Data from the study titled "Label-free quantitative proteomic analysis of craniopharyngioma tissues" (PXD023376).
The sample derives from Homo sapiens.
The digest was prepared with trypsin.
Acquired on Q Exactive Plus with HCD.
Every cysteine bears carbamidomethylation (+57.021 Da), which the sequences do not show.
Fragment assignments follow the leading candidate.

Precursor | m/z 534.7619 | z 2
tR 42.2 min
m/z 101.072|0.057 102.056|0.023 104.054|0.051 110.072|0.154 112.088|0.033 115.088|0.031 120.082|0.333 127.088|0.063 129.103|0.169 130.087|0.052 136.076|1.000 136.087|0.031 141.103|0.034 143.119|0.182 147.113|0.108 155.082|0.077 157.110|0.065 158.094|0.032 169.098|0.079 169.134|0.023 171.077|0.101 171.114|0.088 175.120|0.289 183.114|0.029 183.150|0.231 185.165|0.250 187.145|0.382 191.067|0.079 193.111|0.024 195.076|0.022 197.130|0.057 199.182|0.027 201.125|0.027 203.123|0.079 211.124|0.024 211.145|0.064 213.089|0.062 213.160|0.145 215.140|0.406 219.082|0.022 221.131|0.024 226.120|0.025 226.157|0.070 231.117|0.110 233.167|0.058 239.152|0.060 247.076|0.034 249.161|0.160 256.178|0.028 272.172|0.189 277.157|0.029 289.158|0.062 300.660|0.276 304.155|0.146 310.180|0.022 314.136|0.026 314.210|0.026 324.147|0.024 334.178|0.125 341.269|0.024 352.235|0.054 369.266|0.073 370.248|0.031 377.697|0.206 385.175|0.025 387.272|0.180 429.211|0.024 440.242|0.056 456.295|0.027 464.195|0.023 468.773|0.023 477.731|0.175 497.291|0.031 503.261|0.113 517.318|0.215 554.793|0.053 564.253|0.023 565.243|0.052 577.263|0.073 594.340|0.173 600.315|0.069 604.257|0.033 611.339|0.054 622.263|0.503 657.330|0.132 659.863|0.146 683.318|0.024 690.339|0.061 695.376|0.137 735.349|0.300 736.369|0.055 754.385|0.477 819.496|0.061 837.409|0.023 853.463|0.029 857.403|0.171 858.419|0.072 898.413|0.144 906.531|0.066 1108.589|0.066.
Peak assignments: immonium E (102.056), immonium R-NH3 (112.088), immonium Y (136.076), a2+ (143.119), y1-H2O+ (157.110), y1-NH3+ (158.094), b2+ (171.114), y1+ (175.120), b3+ (334.178), y3+ (464.195), y4+ (565.243), y5-H2O+ (604.257), y5+ (622.263), y6+ (735.349), y7+ (898.413)
Top candidate: GLYLGTCER
Conf.: very high
Modified residues: only the fixed ones; Calculated mass: 1067.5070 Da; Bond coverage: 6 of 8; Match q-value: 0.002; Precursor neutral mass: 1067.509 Da; Specificity: one end was not made by the enzyme; Residues the ladder does not order: G1-L2, C7-E8